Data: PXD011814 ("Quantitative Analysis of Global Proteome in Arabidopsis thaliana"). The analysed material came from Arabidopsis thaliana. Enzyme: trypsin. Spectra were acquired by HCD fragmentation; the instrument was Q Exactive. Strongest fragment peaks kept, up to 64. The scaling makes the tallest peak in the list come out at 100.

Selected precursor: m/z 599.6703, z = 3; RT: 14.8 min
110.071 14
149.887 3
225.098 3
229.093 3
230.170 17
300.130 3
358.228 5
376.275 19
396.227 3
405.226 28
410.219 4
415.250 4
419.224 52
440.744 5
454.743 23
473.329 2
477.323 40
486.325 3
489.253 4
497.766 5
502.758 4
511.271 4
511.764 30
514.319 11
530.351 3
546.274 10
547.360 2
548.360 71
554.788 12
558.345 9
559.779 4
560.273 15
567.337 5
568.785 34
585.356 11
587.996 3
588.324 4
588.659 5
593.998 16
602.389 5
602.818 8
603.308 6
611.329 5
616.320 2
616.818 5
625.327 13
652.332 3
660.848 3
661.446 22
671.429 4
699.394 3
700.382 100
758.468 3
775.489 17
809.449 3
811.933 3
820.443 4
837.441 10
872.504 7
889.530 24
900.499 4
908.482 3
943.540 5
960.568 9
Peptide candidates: {"[TMT6plex]-QGVADHANNLATK[TMT6plex]": "99%"}
Mods: a TMT 6/10/11-plex tag on the N-terminus and a TMT 6/10/11-plex tag on K13
Chemical formula: C71[13C]8H131N21[15N]2O24
Calculated monoisotopic mass: 1795.9946 Da
Precursor error: -3.1 ppm
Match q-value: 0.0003
Neutral mass: 1795.989 Da
Residues the ladder does not order: none
Peaks accounted for: 376.275: y1, 477.323: y2, 548.360: y3, 661.446: y4, 775.489: y5, 889.530: y6, 960.568: y7, 358.228: b1, 415.250: b2, 514.319: b3, 585.356: b4, 700.382: b5, 837.441: b6, 419.224: b6^2, 908.482: b7, 454.743: b7^2, 511.764: b8^2, 568.785: b9^2, 625.327: b10^2, 660.848: b11^2, 530.351: y3-18, 758.468: y5-17, 872.504: y6-17, 943.540: y7-17, 410.219: b6-18^2, 502.758: b8-18^2, 559.779: b9-18^2, 560.273: b9-17^2, 616.320: b10-18^2, 616.818: b10-17^2, 652.332: b11-17^2, 486.325: a3, 809.449: a6, 593.998: precursor-17^3, 229.093: internal NN, 300.130: internal ANN, 110.071: immonium H, 230.170: whole tag